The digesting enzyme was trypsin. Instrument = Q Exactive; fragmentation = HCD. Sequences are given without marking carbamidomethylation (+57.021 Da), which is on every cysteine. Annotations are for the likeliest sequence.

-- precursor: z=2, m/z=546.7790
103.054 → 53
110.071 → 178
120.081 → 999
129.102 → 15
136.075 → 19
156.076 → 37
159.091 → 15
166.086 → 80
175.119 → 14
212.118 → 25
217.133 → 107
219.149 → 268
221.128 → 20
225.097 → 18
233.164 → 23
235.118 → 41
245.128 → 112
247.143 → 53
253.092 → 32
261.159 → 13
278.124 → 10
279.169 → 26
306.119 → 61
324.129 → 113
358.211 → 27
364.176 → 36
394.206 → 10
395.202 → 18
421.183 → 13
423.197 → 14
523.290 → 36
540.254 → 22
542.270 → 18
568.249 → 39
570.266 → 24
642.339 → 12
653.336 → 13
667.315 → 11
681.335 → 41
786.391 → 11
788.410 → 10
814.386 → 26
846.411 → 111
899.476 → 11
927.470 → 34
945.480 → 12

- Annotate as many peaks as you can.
  166.086: y1
279.169: y2
523.290: y4
846.411: y7
945.480: y8
247.143: b2
570.266: b5
667.315: b6
814.386: b7
927.470: b8
261.159: y2-18
219.149: a2
542.270: a5
786.391: a7
899.476: a8
217.133: PF-28 internal
225.097: DH-28 internal
235.118: HP internal
245.128: PF internal
253.092: DH internal
324.129: ADH internal
358.211: PFL internal
421.183: ADHP internal
423.197: VADH internal
110.071: immonium H
120.081: immonium F

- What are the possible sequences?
  #1 FVADHPFLF	99%

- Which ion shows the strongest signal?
  The peak at m/z 120.081 belongs to immonium F, i.e. the immonium ion of phenylalanine.

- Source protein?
  Bm1988, isoform b (bma-srp-2.5, A0A0J9XMW6), residues 365 to 373; the same sequence is also encoded elsewhere (other genes: 1).

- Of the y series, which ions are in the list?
  y1, y2, y4, y7 and y8.